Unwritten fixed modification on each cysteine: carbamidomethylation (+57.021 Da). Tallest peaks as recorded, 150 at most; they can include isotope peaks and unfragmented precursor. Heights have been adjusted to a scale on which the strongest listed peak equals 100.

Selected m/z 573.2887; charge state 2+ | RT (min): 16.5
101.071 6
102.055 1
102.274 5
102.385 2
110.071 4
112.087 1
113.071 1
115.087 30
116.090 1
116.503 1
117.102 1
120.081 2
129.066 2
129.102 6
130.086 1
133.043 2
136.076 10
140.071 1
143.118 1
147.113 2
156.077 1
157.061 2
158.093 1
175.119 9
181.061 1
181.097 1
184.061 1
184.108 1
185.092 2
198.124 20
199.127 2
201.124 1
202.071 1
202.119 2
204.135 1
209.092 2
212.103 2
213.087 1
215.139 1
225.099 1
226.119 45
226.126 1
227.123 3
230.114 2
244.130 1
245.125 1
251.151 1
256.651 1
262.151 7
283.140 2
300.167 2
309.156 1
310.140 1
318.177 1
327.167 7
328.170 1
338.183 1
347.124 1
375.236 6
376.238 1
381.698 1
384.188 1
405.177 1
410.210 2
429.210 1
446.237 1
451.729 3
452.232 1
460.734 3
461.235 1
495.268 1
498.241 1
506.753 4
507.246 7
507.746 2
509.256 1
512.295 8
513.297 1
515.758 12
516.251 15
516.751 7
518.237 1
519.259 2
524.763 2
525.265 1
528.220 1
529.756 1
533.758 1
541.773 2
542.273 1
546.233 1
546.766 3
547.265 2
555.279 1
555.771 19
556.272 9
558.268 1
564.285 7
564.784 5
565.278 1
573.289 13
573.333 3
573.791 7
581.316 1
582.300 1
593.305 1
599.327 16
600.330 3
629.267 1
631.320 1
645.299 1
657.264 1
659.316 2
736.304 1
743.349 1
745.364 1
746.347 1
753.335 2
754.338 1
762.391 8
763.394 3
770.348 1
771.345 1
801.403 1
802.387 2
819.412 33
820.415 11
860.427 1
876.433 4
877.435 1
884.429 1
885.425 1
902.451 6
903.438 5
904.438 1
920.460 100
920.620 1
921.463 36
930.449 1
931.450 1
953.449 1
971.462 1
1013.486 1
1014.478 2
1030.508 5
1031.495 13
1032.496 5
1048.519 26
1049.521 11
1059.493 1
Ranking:
1) PQTGYSHLSR - secure
Modified residues: none
Chemical formula: C49H76N16O16
Theoretical neutral mass: 1144.5625 Da
Precursor error: +0.3 ppm
Intensity explained: 76%
Peptide ends: one end was not made by the enzyme
Stretches of unproven order: none
Marked peaks: imm Q (101.071) | imm H (110.071) | imm R-NH3 (112.087) | imm Y (136.076) | y1-NH3 (158.093) | y1 (175.119) | a2 (198.124) | a2 13C (199.127) | internal LS (201.124) | internal QT-CO (202.119) | b2-NH3 (209.092) | internal QT-H2O (212.103) | internal SH (225.099) | b2 (226.119) | b2 13C (227.123) | internal QT (230.114) | y2-NH3 (245.125) | internal HL (251.151) | y2 (262.151) | y5^2 (300.167) | b3-H2O (309.156) | b3-NH3 (310.140) | b3 (327.167) | b3 13C (328.170) | internal SHL (338.183) | y3 (375.236) | y3 13C (376.238) | y6^2 (381.698) | b4 (384.188) | y7^2 (410.210) | y8-H2O^2 (451.729) | y8-H2O^2 13C (452.232) | y8^2 (460.734) | y8^2 13C (461.235) | y4-NH3 (495.268) | y4 (512.295) | y4 13C (513.297) | y9-H2O^2 (515.758) | y9-NH3^2 (516.251) | y9-NH3^2 13C (516.751) | y9^2 (524.763) | y9^2 13C (525.265) | precursor-H2O^2 (564.285) | precursor-H2O^2 13C (564.784) | precursor^2 (573.289) | precursor^2 13C (573.791) | y5-H2O (581.316) | y5-NH3 (582.300) | y5 (599.327) | y5 13C (600.330) | a7 (743.349) | y6-NH3 (745.364) | b7-H2O (753.335) | b7-H2O 13C (754.338) | y6 (762.391) | y6 13C (763.394) | b7 (771.345) | y7-H2O (801.403) | y7-NH3 (802.387) | y7 (819.412) | y7 13C (820.415) | b8 (884.429) | b8 13C (885.425) | y8-H2O (902.451) | y8-NH3 (903.438) | y8-NH3 13C (904.438) | y8 (920.460) | y8 13C (921.463) | b9-H2O (953.449) | b9 (971.462) | y9-H2O (1030.508) | y9-NH3 (1031.495) | y9-NH3 13C (1032.496) | y9 (1048.519) | y9 13C (1049.521)

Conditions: Organism: Mus musculus. Proteins from plasma digested with trypsin, peptides fractionated offline (Dionex Ultimate 3000), separated by Easy-nLC 1200 and measured on Orbitrap Exploris 480 or Q Exactive HF; DDA library runs, DIA for samples. The sample: material: blood plasma. Proteins were proteolysed with trypsin. Precursor fragmentation: HCD.